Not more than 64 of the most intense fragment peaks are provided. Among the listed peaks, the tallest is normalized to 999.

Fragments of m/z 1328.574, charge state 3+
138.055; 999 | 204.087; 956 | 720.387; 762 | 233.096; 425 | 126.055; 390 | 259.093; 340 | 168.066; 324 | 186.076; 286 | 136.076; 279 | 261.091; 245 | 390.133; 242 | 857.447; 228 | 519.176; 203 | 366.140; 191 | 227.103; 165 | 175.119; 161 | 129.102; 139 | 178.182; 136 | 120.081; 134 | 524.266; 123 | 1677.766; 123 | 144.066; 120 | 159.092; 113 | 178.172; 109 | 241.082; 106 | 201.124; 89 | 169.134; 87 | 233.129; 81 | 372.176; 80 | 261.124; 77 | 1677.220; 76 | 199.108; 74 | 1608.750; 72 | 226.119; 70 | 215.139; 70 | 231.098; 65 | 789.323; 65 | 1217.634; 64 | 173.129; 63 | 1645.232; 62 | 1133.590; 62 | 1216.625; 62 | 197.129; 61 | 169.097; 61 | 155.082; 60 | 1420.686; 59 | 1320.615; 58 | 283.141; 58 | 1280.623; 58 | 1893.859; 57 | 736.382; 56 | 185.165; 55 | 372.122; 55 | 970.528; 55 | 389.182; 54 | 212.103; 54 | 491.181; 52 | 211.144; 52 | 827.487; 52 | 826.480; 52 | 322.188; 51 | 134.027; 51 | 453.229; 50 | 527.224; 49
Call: not identified

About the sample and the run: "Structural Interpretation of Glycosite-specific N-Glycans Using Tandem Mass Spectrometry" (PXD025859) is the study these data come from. Conditions of this sample: organism: Mus musculus; material: brain; treatment: sialidase. The digesting enzyme was trypsin. The measurements used Orbitrap Fusion Lumos as the mass spectrometer and HCD for fragmentation.